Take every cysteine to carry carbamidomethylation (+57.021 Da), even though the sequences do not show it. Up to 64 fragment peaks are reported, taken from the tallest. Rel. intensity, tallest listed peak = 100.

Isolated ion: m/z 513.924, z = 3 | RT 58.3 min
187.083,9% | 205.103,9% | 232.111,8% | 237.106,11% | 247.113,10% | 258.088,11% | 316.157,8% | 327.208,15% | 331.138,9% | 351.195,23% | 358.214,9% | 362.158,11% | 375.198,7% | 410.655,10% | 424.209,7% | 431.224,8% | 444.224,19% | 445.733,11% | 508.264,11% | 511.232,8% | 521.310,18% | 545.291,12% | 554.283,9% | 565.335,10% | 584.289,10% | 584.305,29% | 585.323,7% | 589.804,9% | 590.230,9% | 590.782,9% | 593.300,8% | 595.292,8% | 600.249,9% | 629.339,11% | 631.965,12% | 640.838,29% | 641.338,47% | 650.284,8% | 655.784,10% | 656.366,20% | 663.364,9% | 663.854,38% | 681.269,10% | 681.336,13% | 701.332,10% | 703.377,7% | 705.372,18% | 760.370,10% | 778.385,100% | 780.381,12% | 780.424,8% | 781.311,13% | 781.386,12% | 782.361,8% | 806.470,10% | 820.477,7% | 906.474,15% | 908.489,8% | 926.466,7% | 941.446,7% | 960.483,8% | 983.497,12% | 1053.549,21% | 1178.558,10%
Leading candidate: CVLNFKPCGLFGK, high
Monoisotopic mass: 1538.7738 Da
Bond coverage: 8 of 12
Protein: Oxysterol-binding protein-related protein 1 (OSBPL1A, Q9BXW6)
Position in protein: 739-751
Taxon: Homo sapiens
Observed mass: 1538.750 Da
Fragment assignments: 232.11 = a2, 331.14 = int CGL, 351.20 = y3, 375.20 = int LNF, 508.26 = p-NH3^3, 521.31 = y5, 584.31 = y10^2, 595.29 = b10^2, 640.84 = y11^2, 681.34 = y6, 778.39 = y7, 906.47 = y8, 1053.55 = y9

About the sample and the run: The sample derives from Homo sapiens. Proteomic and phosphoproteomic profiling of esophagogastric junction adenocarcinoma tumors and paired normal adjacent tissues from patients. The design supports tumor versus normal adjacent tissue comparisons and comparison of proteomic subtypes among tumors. Sample details: material: esophagogastric junction tissue. The enzyme used for digestion was trypsin. Measurements were performed with autoflex as the instrument.